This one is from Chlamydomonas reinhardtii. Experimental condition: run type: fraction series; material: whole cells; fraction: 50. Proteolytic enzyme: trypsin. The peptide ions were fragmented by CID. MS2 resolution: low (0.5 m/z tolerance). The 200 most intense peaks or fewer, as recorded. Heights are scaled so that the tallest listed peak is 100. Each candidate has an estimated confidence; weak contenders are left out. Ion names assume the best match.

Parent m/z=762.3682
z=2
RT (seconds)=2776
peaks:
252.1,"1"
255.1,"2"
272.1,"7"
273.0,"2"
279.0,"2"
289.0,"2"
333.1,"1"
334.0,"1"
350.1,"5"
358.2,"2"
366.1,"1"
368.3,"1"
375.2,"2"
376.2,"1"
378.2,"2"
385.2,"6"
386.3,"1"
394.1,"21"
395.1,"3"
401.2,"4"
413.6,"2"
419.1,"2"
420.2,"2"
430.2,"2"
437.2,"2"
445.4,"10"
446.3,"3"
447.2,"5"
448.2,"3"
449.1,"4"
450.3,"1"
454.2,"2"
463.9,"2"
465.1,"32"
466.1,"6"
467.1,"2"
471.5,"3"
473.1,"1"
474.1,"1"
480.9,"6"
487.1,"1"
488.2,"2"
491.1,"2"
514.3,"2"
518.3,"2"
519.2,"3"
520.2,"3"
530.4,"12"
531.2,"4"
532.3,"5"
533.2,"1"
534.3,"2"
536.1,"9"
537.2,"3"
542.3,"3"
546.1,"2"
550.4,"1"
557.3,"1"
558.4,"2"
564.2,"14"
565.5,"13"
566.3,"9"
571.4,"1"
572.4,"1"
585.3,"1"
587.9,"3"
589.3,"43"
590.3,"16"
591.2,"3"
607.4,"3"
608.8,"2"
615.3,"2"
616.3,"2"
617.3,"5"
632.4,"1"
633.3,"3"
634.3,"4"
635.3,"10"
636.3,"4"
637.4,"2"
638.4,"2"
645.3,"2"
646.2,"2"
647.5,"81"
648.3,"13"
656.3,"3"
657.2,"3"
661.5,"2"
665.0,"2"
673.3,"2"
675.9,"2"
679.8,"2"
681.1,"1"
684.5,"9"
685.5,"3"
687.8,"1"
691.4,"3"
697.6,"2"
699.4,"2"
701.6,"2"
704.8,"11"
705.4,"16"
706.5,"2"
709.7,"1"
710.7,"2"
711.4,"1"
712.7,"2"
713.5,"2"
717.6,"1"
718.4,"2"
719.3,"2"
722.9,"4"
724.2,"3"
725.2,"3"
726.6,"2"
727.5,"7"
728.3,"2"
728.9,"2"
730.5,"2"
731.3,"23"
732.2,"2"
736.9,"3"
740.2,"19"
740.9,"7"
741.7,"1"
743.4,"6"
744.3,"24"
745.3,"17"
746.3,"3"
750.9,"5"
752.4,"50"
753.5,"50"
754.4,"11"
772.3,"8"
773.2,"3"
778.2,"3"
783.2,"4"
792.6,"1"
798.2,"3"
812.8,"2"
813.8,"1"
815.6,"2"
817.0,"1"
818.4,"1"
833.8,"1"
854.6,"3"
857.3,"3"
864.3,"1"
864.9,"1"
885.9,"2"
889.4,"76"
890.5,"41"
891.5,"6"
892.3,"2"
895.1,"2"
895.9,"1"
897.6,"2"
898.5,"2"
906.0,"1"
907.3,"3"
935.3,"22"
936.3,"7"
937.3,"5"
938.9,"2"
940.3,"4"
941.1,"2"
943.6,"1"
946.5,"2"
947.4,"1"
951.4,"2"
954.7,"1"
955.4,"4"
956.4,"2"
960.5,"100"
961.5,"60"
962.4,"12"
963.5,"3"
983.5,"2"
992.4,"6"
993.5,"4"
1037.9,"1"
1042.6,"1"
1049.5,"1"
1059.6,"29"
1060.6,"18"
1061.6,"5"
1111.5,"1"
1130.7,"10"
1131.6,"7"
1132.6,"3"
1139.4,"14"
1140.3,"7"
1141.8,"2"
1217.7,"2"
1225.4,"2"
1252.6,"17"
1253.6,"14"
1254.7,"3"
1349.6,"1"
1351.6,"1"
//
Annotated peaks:
272.1 y2
385.2 y3
532.3 y4
589.3 y5
752.4 y6
889.4 y7
445.4 y7²⁺
960.5 y8
1059.6 y9
530.4 y9²⁺
1130.7 y10
647.5 y11²⁺
704.8 y12²⁺
394.1 b3
465.1 b4
564.2 b5
635.3 b6
772.3 b7
935.3 b8
992.4 b9
1139.4 b10
1252.6 b11
514.3 y4-H2O
617.3 b6-H2O
437.2 a4
744.3 a7
907.3 a8
386.3 y3 iso1
395.1 b3 iso1
466.1 b4 iso1
533.2 y4 iso1
590.3 y5 iso1
636.3 b6 iso1
773.2 b7 iso1
890.5 y7 iso1
936.3 b8 iso1
961.5 y8 iso1
993.5 b9 iso1
1060.6 y9 iso1
1131.6 y10 iso1
1140.3 b10 iso1
1253.6 b11 iso1
Candidates:
1. DDYAVAHYGFLPR 99%
Modified residues: none; Molecular formula: C71H98N18O20; Monoisotopic mass: 1522.7205 Da; Error: +0.9 ppm; Organism: Chlamydomonas reinhardtii; Neutral mass: 1522.722 Da; Order not shown by the fragments: P12-R13